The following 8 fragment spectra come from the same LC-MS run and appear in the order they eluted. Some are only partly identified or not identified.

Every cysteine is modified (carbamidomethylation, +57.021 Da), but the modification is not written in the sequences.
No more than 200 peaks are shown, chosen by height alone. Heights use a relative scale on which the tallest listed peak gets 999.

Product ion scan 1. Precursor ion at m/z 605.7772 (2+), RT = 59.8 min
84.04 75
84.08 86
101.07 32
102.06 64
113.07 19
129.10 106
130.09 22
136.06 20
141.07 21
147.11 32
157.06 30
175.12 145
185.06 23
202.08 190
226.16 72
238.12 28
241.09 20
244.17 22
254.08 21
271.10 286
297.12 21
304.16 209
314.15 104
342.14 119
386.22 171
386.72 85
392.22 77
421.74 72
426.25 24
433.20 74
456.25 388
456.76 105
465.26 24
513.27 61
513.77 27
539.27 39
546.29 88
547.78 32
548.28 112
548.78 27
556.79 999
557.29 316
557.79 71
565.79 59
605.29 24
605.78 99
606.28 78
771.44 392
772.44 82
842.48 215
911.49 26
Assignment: SNS[Phospho]APKIEER
Conf.: 99%
Lower-ranked matches: none close
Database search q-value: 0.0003
Ions assigned: 175.12 = y1; 304.16 = y2; 433.20 = y3; 546.29 = y4; 771.44 = y6; 386.22 = y6 2+; 842.48 = y7; 421.74 = y7 2+; 202.08 = b2; 911.49 = y8-H3PO4; 456.25 = y8-H3PO4 2+; 513.27 = y9-H3PO4 2+; 185.06 = b2-NH3; 271.10 = b3-H3PO4; 342.14 = b4-H3PO4; 556.79 = prec-H3PO4 2+; 605.78 = prec 2+; 226.16 = int PK; 84.04 = imm E-H2O; 84.08 = imm K-NH3; 102.06 = imm E; 386.72 = y6 2+ 13C; 456.76 = y8-H3PO4 2+ 13C; 513.77 = y9-H3PO4 2+ 13C; 557.29 = prec-H3PO4 2+ 13C; 557.79 = prec-H3PO4 2+ 13C2; 606.28 = prec 2+ 13C; 772.44 = y6 13C

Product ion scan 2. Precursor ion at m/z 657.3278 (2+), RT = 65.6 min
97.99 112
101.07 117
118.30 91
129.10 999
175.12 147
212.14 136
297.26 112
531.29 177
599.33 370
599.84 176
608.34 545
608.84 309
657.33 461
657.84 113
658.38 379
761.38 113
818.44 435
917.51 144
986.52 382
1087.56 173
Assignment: KTS[Phospho]VSSLPTSAR
Conf.: 90%
Lower-ranked matches: KT[Phospho]SVSSLPTSAR 10%
Ions assigned under the best match: 175.12 = y1; 531.29 = y5; 818.44 = y8; 917.51 = y9; 986.52 = y10-H3PO4; 1087.56 = y11-H3PO4; 212.14 = b2-H2O; 608.34 = prec-H3PO4 2+; 657.33 = prec 2+; 608.84 = prec-H3PO4 2+ 13C

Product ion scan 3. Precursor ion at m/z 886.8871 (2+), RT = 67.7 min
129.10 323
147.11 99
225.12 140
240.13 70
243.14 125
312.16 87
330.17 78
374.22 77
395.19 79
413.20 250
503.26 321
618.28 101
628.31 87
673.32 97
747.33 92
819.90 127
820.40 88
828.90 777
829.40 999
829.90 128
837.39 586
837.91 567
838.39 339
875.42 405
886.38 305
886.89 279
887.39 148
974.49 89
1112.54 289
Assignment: [Acetyl]-SLSTNSS[Phospho]VKEDEAQR
Conf.: 40%
Lower-ranked matches: [Acetyl]-SLSTNS[Phospho]SVKEDEAQR 30%; [Acetyl]-SLST[Phospho]NSSVKEDEAQR 30%
Ions assigned under the best match: 374.22 = y3; 503.26 = y4; 618.28 = y5; 747.33 = y6; 875.42 = y7; 974.49 = y8; 243.14 = b2; 330.17 = b3; 673.32 = y12-H3PO4 2+; 225.12 = b2-H2O; 312.16 = b3-H2O; 413.20 = b4-H2O; 837.91 = prec-H3PO4 2+; 886.89 = prec 2+; 887.39 = prec 2+ 13C

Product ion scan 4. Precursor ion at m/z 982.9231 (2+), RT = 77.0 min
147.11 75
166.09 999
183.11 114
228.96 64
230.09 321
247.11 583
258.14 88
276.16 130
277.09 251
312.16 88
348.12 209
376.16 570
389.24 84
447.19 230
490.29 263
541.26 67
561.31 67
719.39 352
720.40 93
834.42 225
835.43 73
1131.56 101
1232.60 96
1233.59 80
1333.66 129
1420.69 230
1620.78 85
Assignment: VM[Oxidation]EASTTDS[Phospho]LDGTATIEK
Conf.: 70%
Lower-ranked matches: VM[Oxidation]EASTT[Phospho]DSLDGTATIEK 25%
Ions assigned under the best match: 147.11 = y1; 276.16 = y2; 389.24 = y3; 490.29 = y4; 719.39 = y7; 834.42 = y8; 247.11 = b2; 376.16 = b3; 447.19 = b4; 258.14 = y2-H2O; 1131.56 = y11-H3PO4; 1232.60 = y12-H3PO4; 1333.66 = y13-H3PO4; 1420.69 = y14-H3PO4; 1620.78 = y16-H3PO4; 183.11 = b2-CH4SO; 312.16 = b3-CH4SO; 277.09 = int M[Oxidation]E; 348.12 = int M[Oxidation]EA; 720.40 = y7 13C; 835.43 = y8 13C; 1233.59 = y12-H3PO4 13C

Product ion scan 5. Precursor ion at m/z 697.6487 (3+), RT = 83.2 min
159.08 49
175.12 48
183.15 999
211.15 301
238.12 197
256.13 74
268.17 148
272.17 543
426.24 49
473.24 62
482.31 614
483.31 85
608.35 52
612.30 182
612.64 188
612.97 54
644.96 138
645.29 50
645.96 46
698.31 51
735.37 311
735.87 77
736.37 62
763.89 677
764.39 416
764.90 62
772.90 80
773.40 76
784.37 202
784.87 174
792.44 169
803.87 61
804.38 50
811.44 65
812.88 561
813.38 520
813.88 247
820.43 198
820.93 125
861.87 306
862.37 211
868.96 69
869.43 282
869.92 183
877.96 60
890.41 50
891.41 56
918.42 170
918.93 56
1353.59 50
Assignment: ASPLGPERPES[Phospho]PSGS[Phospho]PLPR
Conf.: 95%
Lower-ranked matches: ASPLGPERPES[Phospho]PS[Phospho]GSPLPR 5%
Ions assigned under the best match: 175.12 = y1; 272.17 = y2; 482.31 = y4; 890.41 = y8; 861.87 = y15 2+; 918.42 = y16 2+; 644.96 = y17 3+; 159.08 = b2; 256.13 = b3; 426.24 = b5; 608.35 = y6-H3PO4; 792.44 = y8-H3PO4; 784.37 = y14-H3PO4 2+; 812.88 = y15-H3PO4 2+; 869.43 = y16-H3PO4 2+; 238.12 = b3-H2O; 183.15 = int PL-CO; 211.15 = int PL; 268.17 = int PLG; 483.31 = y4 13C; 645.29 = y17 3+ 13C; 784.87 = y14-H3PO4 2+ 13C; 813.38 = y15-H3PO4 2+ 13C; 813.88 = y15-H3PO4 2+ 13C2; 862.37 = y15 2+ 13C; 869.92 = y16-H3PO4 2+ 13C; 891.41 = y8 13C; 918.93 = y16 2+ 13C

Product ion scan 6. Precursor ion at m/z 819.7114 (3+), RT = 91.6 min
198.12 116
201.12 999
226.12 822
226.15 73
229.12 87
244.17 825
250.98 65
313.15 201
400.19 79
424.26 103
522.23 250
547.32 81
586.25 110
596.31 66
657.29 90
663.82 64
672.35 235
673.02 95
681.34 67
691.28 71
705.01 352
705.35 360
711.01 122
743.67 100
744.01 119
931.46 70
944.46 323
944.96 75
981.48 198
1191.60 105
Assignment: DIPQSSADALTS[Phospho]PITTKEPT[Phospho]PK
Conf.: 65%
Lower-ranked matches: DIPQSSADALT[Phospho]SPITTKEPT[Phospho]PK 10%; DIPQS[Phospho]SADALTSPITTKEPT[Phospho]PK 5%; DIPQSS[Phospho]ADALTSPITTKEPT[Phospho]PK 5%
Ions assigned under the best match: 244.17 = y2; 522.23 = y4; 981.48 = y8; 1191.60 = y10; 596.31 = y10 2+; 743.67 = y20 3+; 229.12 = b2; 226.15 = y2-H2O; 424.26 = y4-H3PO4; 547.32 = y10-H3PO4 2+; 681.34 = y12-H3PO4 2+; 201.12 = a2; 198.12 = int PQ-CO; 226.12 = int PQ; 313.15 = int PQS; 586.25 = int PQSSAD; 744.01 = y20 3+ 13C

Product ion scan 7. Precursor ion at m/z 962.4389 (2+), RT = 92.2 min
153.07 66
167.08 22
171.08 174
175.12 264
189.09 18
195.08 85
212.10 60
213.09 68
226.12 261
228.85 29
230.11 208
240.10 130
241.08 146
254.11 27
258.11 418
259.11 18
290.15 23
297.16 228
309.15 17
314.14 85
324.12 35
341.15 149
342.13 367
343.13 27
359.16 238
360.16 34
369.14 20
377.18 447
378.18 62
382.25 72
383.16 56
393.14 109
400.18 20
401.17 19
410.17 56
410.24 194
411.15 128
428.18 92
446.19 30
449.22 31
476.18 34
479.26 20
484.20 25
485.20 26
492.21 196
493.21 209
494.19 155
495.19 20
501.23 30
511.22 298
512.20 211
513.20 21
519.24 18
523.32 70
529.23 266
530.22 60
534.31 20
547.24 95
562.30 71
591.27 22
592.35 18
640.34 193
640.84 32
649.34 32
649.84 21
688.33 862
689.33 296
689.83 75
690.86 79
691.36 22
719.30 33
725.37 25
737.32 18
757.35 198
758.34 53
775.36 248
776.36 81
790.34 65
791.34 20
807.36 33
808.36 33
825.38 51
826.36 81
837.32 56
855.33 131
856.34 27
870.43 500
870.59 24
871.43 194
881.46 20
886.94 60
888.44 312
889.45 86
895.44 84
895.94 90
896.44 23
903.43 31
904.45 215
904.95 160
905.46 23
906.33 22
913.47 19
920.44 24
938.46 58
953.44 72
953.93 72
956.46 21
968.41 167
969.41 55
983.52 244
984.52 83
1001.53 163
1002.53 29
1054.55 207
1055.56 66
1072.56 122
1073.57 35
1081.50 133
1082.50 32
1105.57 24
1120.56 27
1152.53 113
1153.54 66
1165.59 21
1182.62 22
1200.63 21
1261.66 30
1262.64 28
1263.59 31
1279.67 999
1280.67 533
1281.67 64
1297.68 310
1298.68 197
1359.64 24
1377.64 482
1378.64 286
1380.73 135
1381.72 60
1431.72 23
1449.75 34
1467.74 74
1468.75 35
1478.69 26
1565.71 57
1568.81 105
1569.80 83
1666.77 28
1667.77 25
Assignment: QETSTPQAILS[Phospho]PVDSDR
Conf.: 99%
Lower-ranked matches: none close
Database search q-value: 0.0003
Ions assigned: 175.12 = y1; 290.15 = y2; 377.18 = y3; 492.21 = y4; 591.27 = y5; 688.33 = y6; 855.33 = y7; 968.41 = y8; 1081.50 = y9; 1152.53 = y10; 1377.64 = y12; 1478.69 = y13; 1565.71 = y14; 1666.77 = y15; 258.11 = b2; 359.16 = b3; 446.19 = b4; 547.24 = b5; 757.35 = y7-H3PO4; 837.32 = y7-H2O; 870.43 = y8-H3PO4; 983.52 = y9-H3PO4; 1054.55 = y10-H3PO4; 1182.62 = y11-H3PO4; 1279.67 = y12-H3PO4; 1359.64 = y12-H2O; 640.34 = y12-H3PO4 2+; 1380.73 = y13-H3PO4; 690.86 = y13-H3PO4 2+; 1467.74 = y14-H3PO4; 1568.81 = y15-H3PO4; 240.10 = b2-H2O; 241.08 = b2-NH3; 341.15 = b3-H2O; 342.13 = b3-NH3; 428.18 = b4-H2O; 529.23 = b5-H2O; 825.38 = b8-H2O; 826.36 = b8-NH3; 938.46 = b9-H2O; 230.11 = a2; 953.44 = prec-H2O 2+; 171.08 = int TS-H2O; 189.09 = int TS; 226.12 = int PQ; 297.16 = int PQA; 410.24 = int PQAI; 523.32 = int PQAIL; 259.11 = b2 13C; 343.13 = b3-NH3 13C; 360.16 = b3 13C; 378.18 = y3 13C; 640.84 = y12-H3PO4 2+ 13C; 689.33 = y6 13C; 691.36 = y13-H3PO4 2+ 13C; 871.43 = y8-H3PO4 13C; 953.93 = prec-H2O 2+ 13C; 969.41 = y8 13C; 984.52 = y9-H3PO4 13C; 1055.56 = y10-H3PO4 13C; 1082.50 = y9 13C; 1153.54 = y10 13C; 1280.67 = y12-H3PO4 13C; 1281.67 = y12-H3PO4 13C2; 1378.64 = y12 13C; 1468.75 = y14-H3PO4 13C; 1667.77 = y15 13C

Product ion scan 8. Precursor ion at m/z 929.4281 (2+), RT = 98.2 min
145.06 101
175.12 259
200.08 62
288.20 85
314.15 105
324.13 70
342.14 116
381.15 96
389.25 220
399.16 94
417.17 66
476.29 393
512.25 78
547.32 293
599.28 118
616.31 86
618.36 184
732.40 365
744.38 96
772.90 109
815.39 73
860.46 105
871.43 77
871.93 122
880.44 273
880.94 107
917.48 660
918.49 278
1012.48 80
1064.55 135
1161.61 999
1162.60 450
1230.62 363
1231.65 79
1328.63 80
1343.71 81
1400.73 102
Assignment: SGAGSGLS[Phospho]PFGQNAASTIR
Conf.: 99%
Lower-ranked matches: none close
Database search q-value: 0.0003
Ions assigned: 175.12 = y1; 288.20 = y2; 389.25 = y3; 476.29 = y4; 547.32 = y5; 618.36 = y6; 732.40 = y7; 860.46 = y8; 917.48 = y9; 1064.55 = y10; 1161.61 = y11; 145.06 = b2; 417.17 = b6; 1230.62 = y12-H3PO4; 1343.71 = y13-H3PO4; 1400.73 = y14-H3PO4; 744.38 = y15-H3PO4 2+; 772.90 = y16-H3PO4 2+; 342.14 = b5-H2O; 399.16 = b6-H2O; 512.25 = b7-H2O; 599.28 = b8-H3PO4; 880.44 = prec-H3PO4 2+; 314.15 = int QNA; 880.94 = prec-H3PO4 2+ 13C; 918.49 = y9 13C

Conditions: organism=Caenorhabditis elegans. Recorded for this sample: material: whole animals, neuronal proteins labelled by TurboID; genotype: pan-neuronal pkc-1(A160E) gain of function; pan-neuronal TurboID; time: young adult; extract: streptavidin-enriched proteins, phosphopeptides. Enzyme used for proteolysis: trypsin. Instrument = Q Exactive HF; fragmentation = HCD.